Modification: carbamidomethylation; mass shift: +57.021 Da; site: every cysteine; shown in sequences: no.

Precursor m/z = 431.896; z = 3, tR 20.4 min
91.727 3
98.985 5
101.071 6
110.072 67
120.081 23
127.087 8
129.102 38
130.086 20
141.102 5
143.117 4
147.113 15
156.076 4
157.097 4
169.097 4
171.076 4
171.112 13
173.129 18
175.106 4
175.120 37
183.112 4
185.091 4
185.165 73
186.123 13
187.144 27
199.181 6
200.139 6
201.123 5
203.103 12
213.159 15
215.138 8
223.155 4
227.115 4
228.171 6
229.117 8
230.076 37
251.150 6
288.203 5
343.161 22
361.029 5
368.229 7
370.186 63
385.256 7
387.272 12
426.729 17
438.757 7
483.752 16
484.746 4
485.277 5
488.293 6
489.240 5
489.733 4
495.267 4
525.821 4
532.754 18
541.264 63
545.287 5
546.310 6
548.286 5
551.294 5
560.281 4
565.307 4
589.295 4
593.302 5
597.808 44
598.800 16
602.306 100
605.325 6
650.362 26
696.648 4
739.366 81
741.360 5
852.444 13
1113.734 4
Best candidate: VLDNIHGCPLR, very high, 99%
Bonds covered: 10 of 10
Protein match: FAST kinase domain-containing protein 2, mitochondrial (FASTKD2, Q9NYY8)
Order not fixed by the main ion series: none
Annotation: 602.306 [y_5]; 739.366 [y_6]; 185.165 [a_2]; 110.072 [imm H]; 370.186 [y_6 2+]; 541.264 [y_9 2+]; 597.808 [y_10 2+]; 230.076 [int(DN)]; 175.120 [y_1]; 343.161 [int(LDN)]; 532.754 [y_9-NH3 2+]; 426.729 [y_7 2+]; 483.752 [y_8 2+]; 213.159 [b_2]; 852.444 [y_7]; 229.117 [int(LD)]; 385.256 [y_3]; 368.229 [y_3-NH3]; 251.150 [int(IH)]; 545.287 [y_4]; 201.123 [int(LD-CO)]; 288.203 [y_2]; 589.295 [y_10-NH3 2+]; 223.155 [int(IH-CO)]; 560.281 [b_10 2+]

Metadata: organism=Homo sapiens. The sample: run type: fraction series; strain: Hep3B; material: cells; health: hepatocellular carcinoma; method: Q Exactive, data-dependent LC-MS/MS; fraction: fraction 8. Dissociation method: HCD.